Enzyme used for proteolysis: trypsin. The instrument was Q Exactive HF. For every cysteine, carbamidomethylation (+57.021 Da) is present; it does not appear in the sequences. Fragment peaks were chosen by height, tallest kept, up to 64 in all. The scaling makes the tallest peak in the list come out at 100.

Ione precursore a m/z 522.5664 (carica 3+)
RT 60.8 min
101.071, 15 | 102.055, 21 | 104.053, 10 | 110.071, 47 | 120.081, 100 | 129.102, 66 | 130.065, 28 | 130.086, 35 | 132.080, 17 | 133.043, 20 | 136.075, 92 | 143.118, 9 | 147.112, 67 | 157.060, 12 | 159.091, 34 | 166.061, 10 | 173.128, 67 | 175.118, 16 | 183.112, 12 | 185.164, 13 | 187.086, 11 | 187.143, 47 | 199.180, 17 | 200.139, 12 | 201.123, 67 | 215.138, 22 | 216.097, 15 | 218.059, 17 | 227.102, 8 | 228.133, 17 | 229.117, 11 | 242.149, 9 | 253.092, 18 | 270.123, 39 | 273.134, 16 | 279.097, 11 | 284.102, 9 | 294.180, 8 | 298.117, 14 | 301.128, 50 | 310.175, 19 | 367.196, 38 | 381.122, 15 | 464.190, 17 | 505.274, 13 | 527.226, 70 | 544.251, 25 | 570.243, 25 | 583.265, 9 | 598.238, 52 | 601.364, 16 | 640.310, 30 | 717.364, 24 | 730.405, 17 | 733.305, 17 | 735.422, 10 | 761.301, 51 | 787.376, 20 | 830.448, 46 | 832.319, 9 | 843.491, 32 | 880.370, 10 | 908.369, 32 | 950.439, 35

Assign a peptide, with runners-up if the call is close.
EWYHYFLCGYK
Posterior probability: 99%

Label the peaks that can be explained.
y1 147.112, y2 310.175, y3 367.196, y4 527.226, y5 640.310, y6 787.376, y7 950.439, y8++ 544.251, y1-H2O 129.102, y1-NH3 130.086, b2-H2O 298.117, b4-H2O 598.238, b5-H2O 761.301, b6-H2O 908.369, a1 102.055, CG internal 218.059, YH-CO internal 273.134, YH internal 301.128, CGY internal 381.122, YHY internal 464.190, Imm-H 110.071, Imm-F 120.081, Imm-C(cam) 133.043, Imm-Y 136.075, Imm-W 159.091

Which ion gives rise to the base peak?
m/z 120.081, ion Imm-F, the immonium ion of phenylalanine.

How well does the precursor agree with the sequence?
The expected m/z is 522.5676, making the error -2.3 ppm.

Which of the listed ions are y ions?
y1, y2, y3, y4, y5, y6, y7 and y8.